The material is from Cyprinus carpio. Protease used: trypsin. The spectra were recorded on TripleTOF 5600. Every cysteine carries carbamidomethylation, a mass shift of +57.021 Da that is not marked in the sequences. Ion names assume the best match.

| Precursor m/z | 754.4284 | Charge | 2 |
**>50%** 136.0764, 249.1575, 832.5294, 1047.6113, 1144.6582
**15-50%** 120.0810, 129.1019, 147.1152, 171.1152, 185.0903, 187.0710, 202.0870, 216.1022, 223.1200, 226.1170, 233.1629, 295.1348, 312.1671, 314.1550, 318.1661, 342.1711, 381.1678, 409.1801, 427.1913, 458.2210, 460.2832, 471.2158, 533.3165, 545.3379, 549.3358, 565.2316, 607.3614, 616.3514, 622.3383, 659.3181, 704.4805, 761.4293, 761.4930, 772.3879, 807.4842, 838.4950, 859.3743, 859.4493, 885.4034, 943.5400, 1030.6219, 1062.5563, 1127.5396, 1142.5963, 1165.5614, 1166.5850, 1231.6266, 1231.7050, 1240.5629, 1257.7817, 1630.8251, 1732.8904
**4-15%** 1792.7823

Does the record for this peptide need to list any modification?
No, none.

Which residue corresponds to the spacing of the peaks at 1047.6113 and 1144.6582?
For a gap of 97.0469, the match is proline (P), with residue mass 97.0528.

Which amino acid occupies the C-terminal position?
K, that is, lysine.

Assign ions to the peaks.
* 147.1152 = y1 +K
* 704.4805 = y6
* 761.4930 = y7 +G
* 832.5294 = y8 +A
* 1047.6113 = y10 +SQ
* 1144.6582 = y11 +P
* 1231.7050 = y12 +S
* 616.3514 = y12^2
* 129.1019 = y1-18
* 607.3614 = y12-18^2
* 1231.6266 = b12-17
* 249.1575 = a2
* 120.0810 = Imm-F
* 136.0764 = Imm-Y

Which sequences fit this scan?
LYSPSQAGAFILIK
How sure: near certain